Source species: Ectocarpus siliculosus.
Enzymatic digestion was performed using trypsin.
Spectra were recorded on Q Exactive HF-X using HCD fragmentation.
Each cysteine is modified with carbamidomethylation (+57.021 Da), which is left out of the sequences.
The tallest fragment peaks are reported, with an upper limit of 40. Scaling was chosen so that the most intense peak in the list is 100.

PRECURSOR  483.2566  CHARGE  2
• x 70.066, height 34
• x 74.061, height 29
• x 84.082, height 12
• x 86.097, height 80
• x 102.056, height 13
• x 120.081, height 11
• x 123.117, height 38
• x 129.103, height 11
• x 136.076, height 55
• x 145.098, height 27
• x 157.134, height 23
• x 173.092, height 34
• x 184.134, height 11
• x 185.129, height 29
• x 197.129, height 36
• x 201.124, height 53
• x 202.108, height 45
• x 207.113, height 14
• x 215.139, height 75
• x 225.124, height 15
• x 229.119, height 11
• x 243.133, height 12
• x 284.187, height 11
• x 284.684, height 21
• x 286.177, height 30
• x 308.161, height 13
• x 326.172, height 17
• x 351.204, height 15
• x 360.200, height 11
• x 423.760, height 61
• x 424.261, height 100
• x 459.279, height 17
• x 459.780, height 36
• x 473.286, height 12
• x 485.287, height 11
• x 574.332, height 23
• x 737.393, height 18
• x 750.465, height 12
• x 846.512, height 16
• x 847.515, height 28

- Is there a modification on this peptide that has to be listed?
  None to report.

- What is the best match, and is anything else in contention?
  DLYTLANR
Probability: 98%

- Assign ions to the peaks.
  86.10: imm. L/I, 136.08: imm. Y, 201.12: a2, 286.18: internal TLA, 74.06: imm. T, 574.33: y5, 737.39: y6, 473.29: y4, 229.12: b2, 360.20: y3

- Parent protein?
  TPR domain-containing protein (Esi_0208_0050, D7FQV0), residues 279 to 286.